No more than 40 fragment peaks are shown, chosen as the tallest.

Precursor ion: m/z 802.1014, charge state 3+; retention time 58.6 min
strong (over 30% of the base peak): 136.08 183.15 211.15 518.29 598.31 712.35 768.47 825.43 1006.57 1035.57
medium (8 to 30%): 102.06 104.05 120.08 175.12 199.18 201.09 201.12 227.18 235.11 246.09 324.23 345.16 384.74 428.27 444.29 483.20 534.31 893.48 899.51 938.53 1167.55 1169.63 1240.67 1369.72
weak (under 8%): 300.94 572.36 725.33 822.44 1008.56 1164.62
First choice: ILTELHDALYAEPILNPYYR
Estimated probability: 0.99
Molecular formula: C113H170N26O32 | Calculated monoisotopic mass: 2403.2474 Da | Precursor mass error: +14.5 ppm | Intensity explained: 73% | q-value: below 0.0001 | Measured neutral mass: 2403.282 Da
Fragment ions: Imm-E = 102.06, Imm-Y = 136.08, y1 = 175.12, internal-PI-CO = 183.15, a2 = 199.18, internal-AE = 201.09, internal-PI = 211.15, b2 = 227.18, internal-YA = 235.11, internal-PIL = 324.23, y8++ = 518.29, y4 = 598.31, y5 = 712.35, b7 = 822.44, y6 = 825.43, b8 = 893.48, y7 = 938.53, b9 = 1006.57, y8 = 1035.57, y9 = 1164.62, b10 = 1169.63, b11 = 1240.67, b12 = 1369.72

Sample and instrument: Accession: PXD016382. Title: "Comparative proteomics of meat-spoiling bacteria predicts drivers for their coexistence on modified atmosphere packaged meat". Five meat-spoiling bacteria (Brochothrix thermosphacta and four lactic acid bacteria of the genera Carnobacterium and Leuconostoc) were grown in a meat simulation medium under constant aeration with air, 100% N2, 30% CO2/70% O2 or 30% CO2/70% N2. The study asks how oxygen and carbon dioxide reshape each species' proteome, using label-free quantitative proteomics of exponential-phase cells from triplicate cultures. Conditions of this sample: material: bacterial cells; medium: meat simulation medium; time: exponential growth phase. Enzyme: trypsin. MS/MS on Q Exactive HF-X, fragmentation by HCD.